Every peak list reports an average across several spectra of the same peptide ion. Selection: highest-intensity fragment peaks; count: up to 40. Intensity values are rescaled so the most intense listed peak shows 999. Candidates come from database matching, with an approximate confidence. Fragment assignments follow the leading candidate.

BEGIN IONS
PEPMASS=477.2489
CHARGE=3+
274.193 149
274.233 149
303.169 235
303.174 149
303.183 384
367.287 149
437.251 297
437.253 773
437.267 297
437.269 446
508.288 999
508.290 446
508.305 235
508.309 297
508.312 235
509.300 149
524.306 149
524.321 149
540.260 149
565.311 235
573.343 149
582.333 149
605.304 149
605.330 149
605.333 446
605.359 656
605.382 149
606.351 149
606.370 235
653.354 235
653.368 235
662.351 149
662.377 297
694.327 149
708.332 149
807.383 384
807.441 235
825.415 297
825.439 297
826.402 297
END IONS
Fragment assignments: 508.288 -> y4, 605.333 -> y5, 807.383 -> b8-H2O, 437.251 -> y3, 825.415 -> b8, 653.354 -> b6, 274.193 -> y2, 303.174 -> y5 2+, 524.306 -> b5, 662.351 -> y6
Candidate sequences: {"APLLEEDGPAYVR": "firm, 99%"}
Modified residues: none | Monoisotopic mass: 1428.7249 Da

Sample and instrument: The material is from Zea mays. How were the ions fragmented? By CID.